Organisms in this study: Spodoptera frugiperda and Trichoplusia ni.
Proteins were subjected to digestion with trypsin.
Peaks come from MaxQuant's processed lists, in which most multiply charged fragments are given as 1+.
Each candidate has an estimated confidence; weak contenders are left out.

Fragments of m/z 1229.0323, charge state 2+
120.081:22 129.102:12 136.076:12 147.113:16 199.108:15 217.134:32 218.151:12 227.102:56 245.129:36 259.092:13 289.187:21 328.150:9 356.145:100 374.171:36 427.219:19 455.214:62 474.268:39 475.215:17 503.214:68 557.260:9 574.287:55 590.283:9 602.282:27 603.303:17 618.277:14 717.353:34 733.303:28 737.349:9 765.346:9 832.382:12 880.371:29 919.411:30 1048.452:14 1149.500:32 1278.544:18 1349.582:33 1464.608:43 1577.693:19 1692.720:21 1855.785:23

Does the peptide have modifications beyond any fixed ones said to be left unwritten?
No, nothing to report.

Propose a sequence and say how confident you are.
1) FPEEVYDIDAETESDNEGQAAK - 0.99

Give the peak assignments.
immonium F = 120.081, y1-H2O = 129.102, immonium Y = 136.076, y1 = 147.113, int. PE-CO = 199.108, a2 = 217.134, y2 = 218.151, int. PE = 227.102, b2 = 245.129, int. EE = 259.092, y3 = 289.187, int. PEE = 356.145, b3 = 374.171, int. PEEV = 455.214, y5 = 474.268, b4 = 503.214, a5 = 574.287, b5 = 602.282, int. PEEVY = 618.277, y7 = 717.353, int. PEEVYD = 733.303, a6 = 737.349, b6 = 765.346, y8 = 832.382, b7 = 880.371, y9 = 919.411, y10 = 1048.452, y11 = 1149.500, y12 = 1278.544, y13 = 1349.582, y14 = 1464.608, y15 = 1577.693, y16 = 1692.720, y17 = 1855.785

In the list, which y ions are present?
y1, y2, y3, y5, y7, y8, y9, y10, y11, y12, y13, y14, y15, y16 and y17.

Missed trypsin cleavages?
It has none.